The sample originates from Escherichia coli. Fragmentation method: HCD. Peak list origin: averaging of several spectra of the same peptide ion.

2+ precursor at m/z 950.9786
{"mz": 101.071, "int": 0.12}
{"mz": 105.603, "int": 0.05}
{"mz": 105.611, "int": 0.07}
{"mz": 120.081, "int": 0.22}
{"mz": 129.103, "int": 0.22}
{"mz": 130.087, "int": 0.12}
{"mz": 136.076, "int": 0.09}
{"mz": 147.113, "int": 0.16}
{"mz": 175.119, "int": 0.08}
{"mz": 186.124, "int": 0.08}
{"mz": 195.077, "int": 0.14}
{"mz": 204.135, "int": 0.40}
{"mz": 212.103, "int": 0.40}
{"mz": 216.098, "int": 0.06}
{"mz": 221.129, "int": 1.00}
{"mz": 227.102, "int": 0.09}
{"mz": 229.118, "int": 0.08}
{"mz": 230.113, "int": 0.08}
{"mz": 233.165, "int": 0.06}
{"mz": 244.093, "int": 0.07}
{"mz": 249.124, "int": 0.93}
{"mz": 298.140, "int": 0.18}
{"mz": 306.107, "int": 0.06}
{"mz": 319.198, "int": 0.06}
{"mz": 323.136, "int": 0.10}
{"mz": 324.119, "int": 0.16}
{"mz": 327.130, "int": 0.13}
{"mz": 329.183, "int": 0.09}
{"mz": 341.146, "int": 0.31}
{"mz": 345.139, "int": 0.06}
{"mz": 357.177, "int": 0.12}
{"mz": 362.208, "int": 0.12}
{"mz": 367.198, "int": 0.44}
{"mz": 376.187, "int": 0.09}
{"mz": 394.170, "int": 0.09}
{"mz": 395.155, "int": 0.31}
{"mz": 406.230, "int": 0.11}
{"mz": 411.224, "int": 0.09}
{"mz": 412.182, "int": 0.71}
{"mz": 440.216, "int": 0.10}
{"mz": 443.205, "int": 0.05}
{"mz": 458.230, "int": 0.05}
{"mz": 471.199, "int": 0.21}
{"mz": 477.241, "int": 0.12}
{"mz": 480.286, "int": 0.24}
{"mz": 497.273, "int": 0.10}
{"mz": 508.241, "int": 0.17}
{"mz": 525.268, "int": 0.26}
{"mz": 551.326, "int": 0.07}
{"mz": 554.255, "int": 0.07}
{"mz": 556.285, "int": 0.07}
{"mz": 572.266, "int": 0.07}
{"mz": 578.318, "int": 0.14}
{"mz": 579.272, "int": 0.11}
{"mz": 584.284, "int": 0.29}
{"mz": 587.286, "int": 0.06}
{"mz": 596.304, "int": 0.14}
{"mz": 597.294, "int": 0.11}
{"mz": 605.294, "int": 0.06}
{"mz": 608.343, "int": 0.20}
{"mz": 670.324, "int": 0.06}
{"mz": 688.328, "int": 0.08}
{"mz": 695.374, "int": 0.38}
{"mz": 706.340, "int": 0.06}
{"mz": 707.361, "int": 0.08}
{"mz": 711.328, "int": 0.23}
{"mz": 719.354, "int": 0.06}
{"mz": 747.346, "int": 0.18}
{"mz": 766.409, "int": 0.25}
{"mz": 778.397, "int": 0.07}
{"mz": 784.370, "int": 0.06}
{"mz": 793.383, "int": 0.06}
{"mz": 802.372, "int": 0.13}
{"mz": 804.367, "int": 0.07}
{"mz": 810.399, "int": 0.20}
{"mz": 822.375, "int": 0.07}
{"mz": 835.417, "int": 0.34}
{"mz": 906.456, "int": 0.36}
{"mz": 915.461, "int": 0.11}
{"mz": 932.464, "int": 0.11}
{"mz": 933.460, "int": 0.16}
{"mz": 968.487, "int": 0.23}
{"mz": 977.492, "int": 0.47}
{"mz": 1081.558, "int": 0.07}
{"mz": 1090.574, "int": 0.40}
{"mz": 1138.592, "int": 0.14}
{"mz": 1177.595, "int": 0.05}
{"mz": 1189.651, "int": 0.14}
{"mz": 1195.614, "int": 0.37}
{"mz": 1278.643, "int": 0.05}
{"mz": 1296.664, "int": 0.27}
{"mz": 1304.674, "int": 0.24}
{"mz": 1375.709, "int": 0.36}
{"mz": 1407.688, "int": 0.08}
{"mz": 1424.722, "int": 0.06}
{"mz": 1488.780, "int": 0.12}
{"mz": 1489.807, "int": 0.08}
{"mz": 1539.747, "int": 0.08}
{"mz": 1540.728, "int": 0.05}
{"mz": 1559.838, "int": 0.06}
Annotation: y(1)-18 (129.103), y(1)-17 (130.087), y(1) (147.113), b(2)-18 (195.077), PEA internal (298.140), y(3) (319.198), b(3)-18 (324.119), b(4)-18 (395.155), y(4) (406.230), PEAI internal (411.224), b(5)-18 (508.241), y(6) (578.318), b(6)-18 (579.272), b(6) (597.294), y(7) (707.361), y(8) (778.397), b(8)-18 (793.383), y(9) (835.417), y(10) (906.456), y(11) (977.492), y(12) (1090.574), y(13) (1189.651), y(14) (1304.674), y(15) (1375.709), y(16) (1488.780), y(16) isotope (1489.807), y(17) (1559.838)
Sequence: N(deam)PEAIADVIAAGAETASTAK
Chance of being right: 99%
Mods: deamidation on N1; Formula: C80H133N21O32; Calculated mass: 1899.9426 Da; Source protein: 2-hydroxy-3-oxopropionate reductase (garR, P0ABQ2); Location: 32-51; Species: Escherichia coli; Stretches of unproven order: N1-E3, T15-A16, T18-A19